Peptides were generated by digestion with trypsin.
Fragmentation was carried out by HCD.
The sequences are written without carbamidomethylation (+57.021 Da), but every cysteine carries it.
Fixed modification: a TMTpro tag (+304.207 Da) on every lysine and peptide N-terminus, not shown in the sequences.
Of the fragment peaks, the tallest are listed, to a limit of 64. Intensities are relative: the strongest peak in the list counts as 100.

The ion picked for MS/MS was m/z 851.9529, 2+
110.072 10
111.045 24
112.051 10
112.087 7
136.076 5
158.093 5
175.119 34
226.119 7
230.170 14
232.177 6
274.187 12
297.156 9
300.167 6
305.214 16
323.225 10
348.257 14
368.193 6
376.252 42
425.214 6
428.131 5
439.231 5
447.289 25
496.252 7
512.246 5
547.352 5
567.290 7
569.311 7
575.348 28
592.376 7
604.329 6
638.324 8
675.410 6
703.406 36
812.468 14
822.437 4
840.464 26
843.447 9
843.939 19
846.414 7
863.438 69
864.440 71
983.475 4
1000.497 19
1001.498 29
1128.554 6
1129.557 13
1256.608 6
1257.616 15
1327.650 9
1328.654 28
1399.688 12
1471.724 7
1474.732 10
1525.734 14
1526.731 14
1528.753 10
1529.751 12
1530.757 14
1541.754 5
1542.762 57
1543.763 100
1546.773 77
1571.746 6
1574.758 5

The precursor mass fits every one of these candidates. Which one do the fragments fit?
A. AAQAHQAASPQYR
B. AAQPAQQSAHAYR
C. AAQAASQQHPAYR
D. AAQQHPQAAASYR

Selected: D, AAQQHPQAAASYR. The number of matched b and y ions is 8 for A, 8 for B, 8 for C and 16 for D.

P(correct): 99%
Peak assignments: {"imm(H)": 110.072, "imm(R-NH3)": 112.087, "imm(Y)": 136.076, "y1-NH3": 158.093, "y1": 175.119, "internal-PQA": 297.156, "intact tag": 305.214, "a1": 348.257, "internal-PQAA": 368.193, "b1": 376.252, "y3": 425.214, "internal-PQAAA": 439.231, "b2": 447.289, "y4": 496.252, "a3": 547.352, "y5": 567.290, "b3": 575.348, "b9(2+)": 604.329, "y6": 638.324, "a4": 675.410, "b4": 703.406, "a5": 812.468, "b5": 840.464, "y8-NH3": 846.414, "y8": 863.438, "y8+i": 864.440, "y9-NH3": 983.475, "y9": 1000.497, "y10": 1128.554, "y11": 1256.608, "y12": 1327.650}